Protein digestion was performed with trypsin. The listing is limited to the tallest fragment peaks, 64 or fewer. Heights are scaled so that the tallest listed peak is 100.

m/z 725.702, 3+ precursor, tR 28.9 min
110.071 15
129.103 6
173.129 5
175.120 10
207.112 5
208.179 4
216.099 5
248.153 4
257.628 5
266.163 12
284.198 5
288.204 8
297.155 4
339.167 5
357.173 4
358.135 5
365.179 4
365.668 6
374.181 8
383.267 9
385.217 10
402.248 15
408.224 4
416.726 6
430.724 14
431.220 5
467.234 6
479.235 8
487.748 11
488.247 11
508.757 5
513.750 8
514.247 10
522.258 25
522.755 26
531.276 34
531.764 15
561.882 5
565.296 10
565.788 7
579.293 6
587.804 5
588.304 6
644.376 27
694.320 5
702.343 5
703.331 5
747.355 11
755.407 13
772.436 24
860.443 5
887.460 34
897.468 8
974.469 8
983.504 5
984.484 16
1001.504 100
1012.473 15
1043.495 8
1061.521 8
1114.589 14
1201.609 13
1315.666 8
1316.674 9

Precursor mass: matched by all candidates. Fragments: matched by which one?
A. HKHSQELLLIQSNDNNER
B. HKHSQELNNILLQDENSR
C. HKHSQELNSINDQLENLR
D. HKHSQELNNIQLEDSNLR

C; HKHSQELNSINDQLENLR.

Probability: 99%
Ion assignments:
* 110.071 = H immonium
* 175.120 = y1
* 216.099 = int(SQ)
* 248.153 = b2-H2O
* 266.163 = b2
* 288.204 = y2
* 358.135 = int(NDQ)
* 365.179 = b6-H2O++
* 365.668 = b6-NH3++
* 374.181 = b6++
* 385.217 = y3-NH3
* 402.248 = y3
* 430.724 = b7++
* 479.235 = b8-NH3++
* 487.748 = b8++
* 488.247 = b8++ isotope
* 522.258 = b9-H2O++
* 522.755 = b9-NH3++
* 579.293 = b10-NH3++
* 587.804 = b10++
* 588.304 = b10++ isotope
* 644.376 = y5
* 702.343 = b12++
* 747.355 = b6
* 755.407 = y6-NH3
* 772.436 = y6
* 860.443 = b7
* 887.460 = y7
* 983.504 = y8-H2O
* 984.484 = y8-NH3
* 1001.504 = y8
* 1043.495 = b9-H2O
* 1061.521 = b9
* 1114.589 = y9
* 1201.609 = y10
* 1315.666 = y11
* 1316.674 = y11 isotope